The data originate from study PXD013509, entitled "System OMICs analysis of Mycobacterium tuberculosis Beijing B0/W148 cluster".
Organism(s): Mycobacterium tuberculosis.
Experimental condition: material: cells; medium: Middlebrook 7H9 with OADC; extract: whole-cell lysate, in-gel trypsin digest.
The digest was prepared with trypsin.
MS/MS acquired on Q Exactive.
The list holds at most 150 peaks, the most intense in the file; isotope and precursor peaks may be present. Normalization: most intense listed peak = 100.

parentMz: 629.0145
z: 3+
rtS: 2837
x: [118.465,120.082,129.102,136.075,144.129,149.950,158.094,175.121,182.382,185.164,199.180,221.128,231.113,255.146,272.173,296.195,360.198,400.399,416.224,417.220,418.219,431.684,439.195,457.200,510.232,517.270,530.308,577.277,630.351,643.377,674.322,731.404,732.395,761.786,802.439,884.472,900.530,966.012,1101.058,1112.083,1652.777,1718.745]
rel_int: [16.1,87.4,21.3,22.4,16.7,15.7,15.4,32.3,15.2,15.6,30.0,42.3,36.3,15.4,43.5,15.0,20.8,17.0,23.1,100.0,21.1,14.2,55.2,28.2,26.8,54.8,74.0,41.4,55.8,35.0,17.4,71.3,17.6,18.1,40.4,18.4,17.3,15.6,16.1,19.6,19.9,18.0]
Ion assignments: 175.121 is y1, 360.198 is y4, 417.220 is y5, 530.308 is y6, 643.377 is y7, 900.530 is y10, 577.277 is b5, 674.322 is b6, 884.472 is b8, 158.094 is y1-NH3, 136.075 is imm Y
Candidate sequences:
- YRAGEPPLTGSLLIGGAGR 0.99
Modifications: none | Elemental formula: C83H137N25O25 | Mass error: -0.0 ppm | Matched intensity: 30% | Bonds covered: 9 of 18 | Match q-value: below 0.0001